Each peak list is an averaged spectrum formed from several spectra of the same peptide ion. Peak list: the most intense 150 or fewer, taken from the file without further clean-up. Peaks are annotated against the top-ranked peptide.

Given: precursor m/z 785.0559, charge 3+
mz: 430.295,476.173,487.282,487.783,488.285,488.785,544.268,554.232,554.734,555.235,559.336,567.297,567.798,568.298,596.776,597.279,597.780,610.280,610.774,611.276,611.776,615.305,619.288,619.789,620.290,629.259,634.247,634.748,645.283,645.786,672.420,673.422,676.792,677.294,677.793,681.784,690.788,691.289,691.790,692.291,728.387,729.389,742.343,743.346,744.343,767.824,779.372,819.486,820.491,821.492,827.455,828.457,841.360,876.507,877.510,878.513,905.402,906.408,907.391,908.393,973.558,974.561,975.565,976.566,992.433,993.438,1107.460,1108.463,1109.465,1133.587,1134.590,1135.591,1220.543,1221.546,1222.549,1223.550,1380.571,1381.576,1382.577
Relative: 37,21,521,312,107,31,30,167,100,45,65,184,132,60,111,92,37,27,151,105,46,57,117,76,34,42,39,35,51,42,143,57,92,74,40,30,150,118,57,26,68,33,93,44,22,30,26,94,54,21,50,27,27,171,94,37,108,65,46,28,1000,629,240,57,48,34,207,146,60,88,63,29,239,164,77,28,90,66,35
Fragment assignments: y4 = 430.295, y5 +E = 559.336, y6 +L = 672.420, y7 +F = 819.486, y8 +G = 876.507, y9 +P = 973.558, y9 2+ = 487.282, y10 +C(cam) = 1133.587, y10 2+ = 567.297, b5 = 629.259, b6 +L = 742.343, b7 +Y = 905.402, b8 +S = 992.433, b9 +D = 1107.460, b9 2+ = 554.232, b10 +L = 1220.543, b10 2+ = 610.774, b11 +C(cam) = 1380.571, b11 2+ = 690.788, b13 2+ +PG = 767.824, b14 2+ +F = 841.360, b11-H2O 2+ = 681.784, p-NH3 3+ = 779.372, internal-SDLC(cam) = 476.173, internal-PGFLE = 544.268, internal-PGFLEA = 615.305, y9 2+ isotope = 487.783, y9 2+ 2nd isotope = 488.285, y9 2+ 3rd isotope = 488.785, b9 2+ isotope = 554.734, b9 2+ 2nd isotope = 555.235, y10 2+ isotope = 567.798, y10 2+ 2nd isotope = 568.298, b10 2+ isotope = 611.276, b10 2+ 2nd isotope = 611.776, y6 isotope = 673.422, b11 2+ isotope = 691.289, b11 2+ 2nd isotope = 691.790, b11 2+ 3rd isotope = 692.291, b6 isotope = 743.346, b6 2nd isotope = 744.343, y7 isotope = 820.491, y7 2nd isotope = 821.492, y8 isotope = 877.510, y8 2nd isotope = 878.513, b7 isotope = 906.408, y9 isotope = 974.561, y9 2nd isotope = 975.565, y9 3rd isotope = 976.566, b8 isotope = 993.438, b9 isotope = 1108.463, b9 2nd isotope = 1109.465, y10 isotope = 1134.590, y10 2nd isotope = 1135.591, b10 isotope = 1221.546, b10 2nd isotope = 1222.549, b10 3rd isotope = 1223.550, b11 isotope = 1381.576, b11 2nd isotope = 1382.577
Peptide matches:
#1 AEYQHLYSDLC(cam)PGFLEAIVK [99%]
PTMs: carbamidomethylation on C11
Order not fixed by the main ion series: A1-H5, A17-K20

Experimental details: The sample was prepared from Zea mays. Frag. method: CID.